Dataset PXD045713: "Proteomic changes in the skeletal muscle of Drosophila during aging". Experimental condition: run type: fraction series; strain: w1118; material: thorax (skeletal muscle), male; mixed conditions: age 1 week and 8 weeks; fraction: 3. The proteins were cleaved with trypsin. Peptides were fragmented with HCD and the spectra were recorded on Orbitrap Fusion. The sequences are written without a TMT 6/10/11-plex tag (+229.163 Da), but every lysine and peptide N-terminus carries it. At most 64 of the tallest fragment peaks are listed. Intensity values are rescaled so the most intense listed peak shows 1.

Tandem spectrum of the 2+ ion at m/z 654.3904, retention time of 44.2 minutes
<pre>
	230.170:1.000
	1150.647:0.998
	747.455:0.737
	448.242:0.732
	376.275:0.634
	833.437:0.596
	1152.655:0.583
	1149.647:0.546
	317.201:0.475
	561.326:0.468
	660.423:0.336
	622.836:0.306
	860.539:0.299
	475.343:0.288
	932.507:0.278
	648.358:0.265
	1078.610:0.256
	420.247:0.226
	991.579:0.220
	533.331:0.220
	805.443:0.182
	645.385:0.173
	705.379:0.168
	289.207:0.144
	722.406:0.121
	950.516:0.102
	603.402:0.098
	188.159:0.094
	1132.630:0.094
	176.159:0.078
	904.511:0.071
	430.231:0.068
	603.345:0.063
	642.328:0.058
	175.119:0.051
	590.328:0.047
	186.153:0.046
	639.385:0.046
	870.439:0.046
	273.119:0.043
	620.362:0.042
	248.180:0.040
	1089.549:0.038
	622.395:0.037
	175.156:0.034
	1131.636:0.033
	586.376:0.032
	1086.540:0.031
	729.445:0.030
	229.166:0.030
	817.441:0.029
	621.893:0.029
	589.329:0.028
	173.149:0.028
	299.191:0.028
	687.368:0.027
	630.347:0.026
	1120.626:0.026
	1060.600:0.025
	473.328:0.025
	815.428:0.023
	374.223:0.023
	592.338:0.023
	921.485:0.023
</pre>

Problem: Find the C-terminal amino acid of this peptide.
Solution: That is lysine (K).

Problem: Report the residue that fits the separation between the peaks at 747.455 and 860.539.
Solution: The distance between the peaks is 113.084, which fits the residue mass of leucine or isoleucine (L/I), 113.084.

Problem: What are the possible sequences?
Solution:
- SMISGQVK (99%)

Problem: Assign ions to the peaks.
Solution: 230.17 (whole tag), 747.46 (y5), 448.24 (b2), 376.28 (y1), 833.44 (b6), 317.20 (b1), 561.33 (b3), 660.42 (y4), 860.54 (y6), 475.34 (y2), 932.51 (b7), 648.36 (b4), 420.25 (a2), 991.58 (y7), 533.33 (a3), 805.44 (a6), 645.39 (prec-H2O^2), 705.38 (b5), 289.21 (a1), 603.40 (y3), 904.51 (a7), 430.23 (b2-H2O), 273.12 (int SGQ), 620.36 (a4), 586.38 (y3-NH3), 729.45 (y5-H2O), 687.37 (b5-H2O), 630.35 (b4-H2O), 815.43 (b6-H2O)

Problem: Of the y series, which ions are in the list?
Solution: y1, y2, y3, y4, y5, y6 and y7.

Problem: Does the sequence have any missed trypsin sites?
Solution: No.